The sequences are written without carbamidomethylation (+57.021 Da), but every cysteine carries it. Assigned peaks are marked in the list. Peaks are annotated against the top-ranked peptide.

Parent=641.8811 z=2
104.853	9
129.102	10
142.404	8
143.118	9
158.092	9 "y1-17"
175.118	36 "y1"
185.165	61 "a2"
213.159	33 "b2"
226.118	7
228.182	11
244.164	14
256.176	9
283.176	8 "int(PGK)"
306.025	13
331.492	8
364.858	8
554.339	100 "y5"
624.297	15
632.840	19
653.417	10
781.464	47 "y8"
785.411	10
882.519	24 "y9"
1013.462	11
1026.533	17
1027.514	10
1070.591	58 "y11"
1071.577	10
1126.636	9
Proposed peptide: LVSTTGAVPGKPR, very strong
Molecular formula: C56H99N17O17
Precursor mass error: +5.6 ppm
Intensity explained: 63%
Cleavages seen: 5 of 12
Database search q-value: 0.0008
Neutral mass: 1281.748 Da
Order not fixed by the main ion series: L1-V2, S3-T4, G6-V8, P9-P12

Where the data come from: The specimen is from Homo sapiens. Conditions of this sample: run type: fraction series; material: kidney cortex biopsy, pooled; fraction: gel slice 06. For digestion, trypsin was used. MS/MS acquired on Q Exactive HF.